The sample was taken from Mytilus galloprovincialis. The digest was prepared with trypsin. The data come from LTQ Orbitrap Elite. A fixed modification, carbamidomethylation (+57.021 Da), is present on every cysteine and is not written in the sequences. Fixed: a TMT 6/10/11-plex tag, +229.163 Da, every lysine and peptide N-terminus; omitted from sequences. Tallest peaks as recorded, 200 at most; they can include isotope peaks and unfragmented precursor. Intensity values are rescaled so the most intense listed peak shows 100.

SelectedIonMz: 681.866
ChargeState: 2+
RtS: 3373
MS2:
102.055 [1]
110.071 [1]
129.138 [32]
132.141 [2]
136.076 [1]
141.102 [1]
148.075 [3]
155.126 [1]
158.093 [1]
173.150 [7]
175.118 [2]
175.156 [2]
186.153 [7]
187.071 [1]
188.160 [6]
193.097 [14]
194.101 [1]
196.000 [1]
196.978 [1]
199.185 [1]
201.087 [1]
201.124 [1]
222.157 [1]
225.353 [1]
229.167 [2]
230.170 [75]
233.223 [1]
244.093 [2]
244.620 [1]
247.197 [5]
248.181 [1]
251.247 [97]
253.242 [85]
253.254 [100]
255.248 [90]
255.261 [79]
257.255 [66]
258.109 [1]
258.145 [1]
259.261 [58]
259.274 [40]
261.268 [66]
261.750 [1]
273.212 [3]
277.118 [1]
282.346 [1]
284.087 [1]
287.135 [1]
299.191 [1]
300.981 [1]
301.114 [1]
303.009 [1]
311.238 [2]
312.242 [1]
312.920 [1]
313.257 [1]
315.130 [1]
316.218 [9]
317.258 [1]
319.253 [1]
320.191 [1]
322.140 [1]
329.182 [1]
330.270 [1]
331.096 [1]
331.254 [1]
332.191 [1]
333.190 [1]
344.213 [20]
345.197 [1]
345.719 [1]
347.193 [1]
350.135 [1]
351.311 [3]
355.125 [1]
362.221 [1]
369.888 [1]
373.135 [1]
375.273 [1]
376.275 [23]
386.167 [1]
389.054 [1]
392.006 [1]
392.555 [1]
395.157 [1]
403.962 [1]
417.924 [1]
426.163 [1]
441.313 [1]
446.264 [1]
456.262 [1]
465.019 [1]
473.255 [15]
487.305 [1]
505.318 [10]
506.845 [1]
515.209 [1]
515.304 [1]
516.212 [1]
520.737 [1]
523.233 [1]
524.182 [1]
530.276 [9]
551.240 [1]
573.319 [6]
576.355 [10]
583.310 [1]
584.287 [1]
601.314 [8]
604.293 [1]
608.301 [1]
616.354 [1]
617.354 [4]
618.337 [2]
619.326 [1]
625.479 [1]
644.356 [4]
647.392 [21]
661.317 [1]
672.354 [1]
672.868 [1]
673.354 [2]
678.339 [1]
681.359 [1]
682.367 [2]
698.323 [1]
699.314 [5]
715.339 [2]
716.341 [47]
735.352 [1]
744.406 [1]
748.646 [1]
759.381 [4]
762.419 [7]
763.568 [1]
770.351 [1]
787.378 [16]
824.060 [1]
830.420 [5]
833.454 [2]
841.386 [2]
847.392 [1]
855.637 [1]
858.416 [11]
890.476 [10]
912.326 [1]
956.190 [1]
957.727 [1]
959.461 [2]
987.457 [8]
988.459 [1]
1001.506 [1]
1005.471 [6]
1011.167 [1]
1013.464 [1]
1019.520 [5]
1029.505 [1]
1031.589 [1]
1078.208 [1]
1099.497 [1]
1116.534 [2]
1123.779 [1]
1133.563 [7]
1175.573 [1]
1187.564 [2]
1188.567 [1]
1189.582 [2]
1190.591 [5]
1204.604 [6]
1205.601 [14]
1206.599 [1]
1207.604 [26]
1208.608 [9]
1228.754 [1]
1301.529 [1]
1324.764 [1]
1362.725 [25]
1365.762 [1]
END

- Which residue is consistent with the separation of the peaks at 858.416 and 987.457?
  That is a gap of 129.041, so it matches glutamate (E) (residue mass 129.043).

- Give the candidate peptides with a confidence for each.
  NEGADAAEK (prob. 99%)

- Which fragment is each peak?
  376.275 -> y(1) | 505.318 -> y(2) | 576.355 -> y(3) | 647.392 -> y(4) | 762.419 -> y(5) | 833.454 -> y(6) | 890.476 -> y(7) | 1019.520 -> y(8) | 344.213 -> b(1) | 473.255 -> b(2) | 530.276 -> b(3) | 601.314 -> b(4) | 716.341 -> b(5) | 787.378 -> b(6) | 858.416 -> b(7) | 987.457 -> b(8) | 487.305 -> y(2)-H2O | 744.406 -> y(5)-H2O | 1001.506 -> y(8)-H2O | 584.287 -> b(4)-NH3 | 699.314 -> b(5)-NH3 | 770.351 -> b(6)-NH3 | 841.386 -> b(7)-NH3 | 316.218 -> a(1) | 573.319 -> a(4) | 759.381 -> a(6) | 830.420 -> a(7) | 959.461 -> a(8) | 673.354 -> precursor-NH3^2 | 1362.725 -> precursor | 244.093 -> internal-GAD | 258.109 -> internal-EGA | 315.130 -> internal-GADA | 373.135 -> internal-EGAD | 102.055 -> E immonium | 230.170 -> whole tag | 129.138 -> tag reporter | 988.459 -> b(8) iso1